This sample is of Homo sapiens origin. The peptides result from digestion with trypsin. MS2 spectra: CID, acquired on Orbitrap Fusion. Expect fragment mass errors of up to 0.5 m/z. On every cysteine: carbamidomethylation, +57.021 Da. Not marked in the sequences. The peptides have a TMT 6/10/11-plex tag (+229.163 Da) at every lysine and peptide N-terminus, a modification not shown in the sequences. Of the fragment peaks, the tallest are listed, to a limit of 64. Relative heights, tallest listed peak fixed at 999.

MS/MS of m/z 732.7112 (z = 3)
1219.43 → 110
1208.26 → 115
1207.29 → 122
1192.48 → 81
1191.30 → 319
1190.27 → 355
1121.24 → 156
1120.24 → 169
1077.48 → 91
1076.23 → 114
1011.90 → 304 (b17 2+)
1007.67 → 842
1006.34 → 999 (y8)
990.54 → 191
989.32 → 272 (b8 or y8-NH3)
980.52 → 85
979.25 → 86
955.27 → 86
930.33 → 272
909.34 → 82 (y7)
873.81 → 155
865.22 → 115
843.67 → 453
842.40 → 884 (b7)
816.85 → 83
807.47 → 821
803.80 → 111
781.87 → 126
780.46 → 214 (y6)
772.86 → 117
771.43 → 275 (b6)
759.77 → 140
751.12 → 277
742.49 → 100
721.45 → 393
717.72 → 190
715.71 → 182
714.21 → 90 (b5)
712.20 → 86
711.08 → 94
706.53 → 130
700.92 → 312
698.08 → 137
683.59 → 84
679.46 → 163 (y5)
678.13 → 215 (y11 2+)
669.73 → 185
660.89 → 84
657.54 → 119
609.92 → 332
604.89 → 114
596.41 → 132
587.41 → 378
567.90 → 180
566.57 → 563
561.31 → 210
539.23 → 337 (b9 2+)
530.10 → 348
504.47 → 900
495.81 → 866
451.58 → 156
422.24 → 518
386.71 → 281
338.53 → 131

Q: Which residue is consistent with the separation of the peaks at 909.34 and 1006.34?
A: gap=97.00; residue=proline (P); residue mass=97.05

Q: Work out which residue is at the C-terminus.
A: The residue is arginine (R).

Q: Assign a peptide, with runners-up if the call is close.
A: AVEQGGAFSNPETLDLYR, secure, 99%

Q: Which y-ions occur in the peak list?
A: y5, y6, y7, y8 and y11.

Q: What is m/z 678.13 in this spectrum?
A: The peak at m/z 678.13 is y11 2+: the last 11 residues (FSNPETLDLYR), charge 2+.

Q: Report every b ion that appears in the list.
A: b5, b6, b7, b9 and b17.